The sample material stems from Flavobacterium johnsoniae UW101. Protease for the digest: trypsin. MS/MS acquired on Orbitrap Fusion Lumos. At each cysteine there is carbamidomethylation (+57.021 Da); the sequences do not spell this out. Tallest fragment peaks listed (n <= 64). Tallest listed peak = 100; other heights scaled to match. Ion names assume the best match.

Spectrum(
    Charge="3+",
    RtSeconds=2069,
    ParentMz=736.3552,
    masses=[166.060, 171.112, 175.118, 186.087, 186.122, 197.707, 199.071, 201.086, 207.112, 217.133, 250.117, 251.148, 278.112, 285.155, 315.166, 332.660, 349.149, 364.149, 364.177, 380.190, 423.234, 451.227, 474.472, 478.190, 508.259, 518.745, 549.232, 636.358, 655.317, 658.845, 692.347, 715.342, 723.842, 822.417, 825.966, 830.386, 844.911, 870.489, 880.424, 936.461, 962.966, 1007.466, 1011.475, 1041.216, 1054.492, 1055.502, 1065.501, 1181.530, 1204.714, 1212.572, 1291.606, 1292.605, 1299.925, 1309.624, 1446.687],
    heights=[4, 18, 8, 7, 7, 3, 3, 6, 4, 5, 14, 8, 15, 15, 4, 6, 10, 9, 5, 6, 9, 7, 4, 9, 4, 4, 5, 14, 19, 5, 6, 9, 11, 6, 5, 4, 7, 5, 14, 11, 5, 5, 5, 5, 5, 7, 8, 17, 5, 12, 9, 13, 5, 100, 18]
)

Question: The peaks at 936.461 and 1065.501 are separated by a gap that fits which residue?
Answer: For a gap of 129.040, the match is glutamate (E), with residue mass 129.043.

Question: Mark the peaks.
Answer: y10 at 1309.624, y10²⁺ at 655.317, y11 at 1446.687, b2 at 171.112, b3 at 285.155, int. NY at 278.112, y4 at 636.358, int. NY-CO at 250.117, y14²⁺ at 880.424, y10-NH3 at 1292.605, y9 at 1212.572, y11²⁺ at 723.842, y7 at 936.461, int. ANY at 349.149, y11-NH3²⁺ at 715.342, y10-H2O at 1291.606, int. NYAE at 478.190, int. YAE at 364.149, y8 at 1065.501, int. IH at 251.148, int. AEIH at 451.227, y13²⁺ at 844.911, int. AN at 186.087, int. EIH at 380.190, y6 at 822.417, int. AE at 201.086, y17²⁺ at 1054.492

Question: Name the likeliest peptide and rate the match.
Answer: VANYAEIHPFENADRWFK
Match confidence: 99%

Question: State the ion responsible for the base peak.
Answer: m/z 1309.624 corresponds to y10, i.e. the last 10 residues (PFENADRWFK), charge 1+.

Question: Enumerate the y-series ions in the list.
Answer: y4, y6, y7, y8, y9, y10, y11, y13, y14 and y17.